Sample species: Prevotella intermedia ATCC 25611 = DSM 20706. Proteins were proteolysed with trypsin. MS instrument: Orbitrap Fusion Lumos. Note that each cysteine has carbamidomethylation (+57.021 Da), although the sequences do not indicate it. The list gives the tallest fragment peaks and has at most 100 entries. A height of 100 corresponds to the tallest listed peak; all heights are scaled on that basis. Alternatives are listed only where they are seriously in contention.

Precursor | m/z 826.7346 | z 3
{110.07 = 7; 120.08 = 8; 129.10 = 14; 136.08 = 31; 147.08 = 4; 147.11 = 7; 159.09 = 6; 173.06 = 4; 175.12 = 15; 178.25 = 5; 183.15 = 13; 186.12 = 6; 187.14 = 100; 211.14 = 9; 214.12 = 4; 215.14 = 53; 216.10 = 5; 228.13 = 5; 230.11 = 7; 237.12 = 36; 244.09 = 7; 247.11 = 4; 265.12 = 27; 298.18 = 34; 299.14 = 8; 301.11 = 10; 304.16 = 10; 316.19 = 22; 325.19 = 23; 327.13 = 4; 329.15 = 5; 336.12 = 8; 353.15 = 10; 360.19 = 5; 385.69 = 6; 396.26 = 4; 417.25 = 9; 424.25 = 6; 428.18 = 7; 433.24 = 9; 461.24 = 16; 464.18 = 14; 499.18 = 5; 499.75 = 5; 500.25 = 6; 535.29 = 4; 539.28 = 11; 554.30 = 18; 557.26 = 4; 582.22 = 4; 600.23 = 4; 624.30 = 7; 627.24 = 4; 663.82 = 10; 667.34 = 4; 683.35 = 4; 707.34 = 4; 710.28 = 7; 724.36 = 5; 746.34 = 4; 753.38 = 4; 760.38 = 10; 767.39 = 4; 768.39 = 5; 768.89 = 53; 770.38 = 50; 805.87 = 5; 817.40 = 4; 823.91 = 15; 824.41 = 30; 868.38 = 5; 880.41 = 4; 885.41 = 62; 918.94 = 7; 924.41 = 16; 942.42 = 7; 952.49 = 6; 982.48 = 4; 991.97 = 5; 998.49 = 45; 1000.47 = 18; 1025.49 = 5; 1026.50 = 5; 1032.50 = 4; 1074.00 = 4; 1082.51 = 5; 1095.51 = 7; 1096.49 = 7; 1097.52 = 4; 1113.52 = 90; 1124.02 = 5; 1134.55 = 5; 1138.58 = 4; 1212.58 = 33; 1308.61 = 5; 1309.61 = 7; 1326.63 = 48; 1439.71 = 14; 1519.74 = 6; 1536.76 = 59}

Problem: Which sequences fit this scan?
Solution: TLTYYGDQPLNVDLDSEHLER
Confidence: probable, 90%
Other possibilities: none in contention

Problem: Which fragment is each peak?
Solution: 187.14: a2; 1113.52: y9; 885.41: y7; 1536.76: y13; 215.14: b2; 768.89: y13++; 770.38: y6; 1326.63: y11; 998.49: y8; 237.12: int(TY-CO); 298.18: b3-H2O; 1212.58: y10; 136.08: Imm-Y; 824.41: y14-NH3++; 265.12: int(TY); 325.19: int(PLN); 316.19: b3; 1000.47: y17++; 554.30: y4; 924.41: b8-H2O; 461.24: b4-H2O; 823.91: y14-H2O++; 175.12: y1; 464.18: int(YGDQ); 1439.71: y12; 183.15: int(PL-CO); 539.28: int(PLNVD); 760.38: y13-NH3++; 301.11: int(GDQ); 663.82: y11++; 304.16: y2; 417.25: y3; 211.14: int(PL); 336.12: int(YGD); 299.14: int(YY-CO); 1095.51: y9-H2O; 942.42: b8; 918.94: y16++; 110.07: Imm-H; 1309.61: y11-NH3; 624.30: b5-H2O; 428.18: int(TYY); 244.09: int(DQ); 1096.49: y9-NH3; 186.12: int(NV-CO); 1519.74: y13-NH3; 385.69: y6++; 424.25: int(PLNV); 1134.55: b10-H2O; 868.38: y7-NH3; 228.13: int(LN); 216.10: int(DQ-CO); 499.75: y8++; 1124.02: y19-NH3++; 329.15: int(NVD); 499.18: int(YYGD); 1308.61: y11-H2O; 327.13: int(YY); 173.06: int(GD); 683.35: y5; 247.11: int(TY-H2O); 214.12: int(NV); 557.26: y9++

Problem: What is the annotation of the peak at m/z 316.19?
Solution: What appears at m/z 316.19 is b3, namely the first 3 residues (TLT), charge 1+.

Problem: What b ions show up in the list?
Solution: b2, b3 and b8.

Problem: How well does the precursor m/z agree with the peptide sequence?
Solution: Calc. m/z 826.7310, error +4.4 ppm.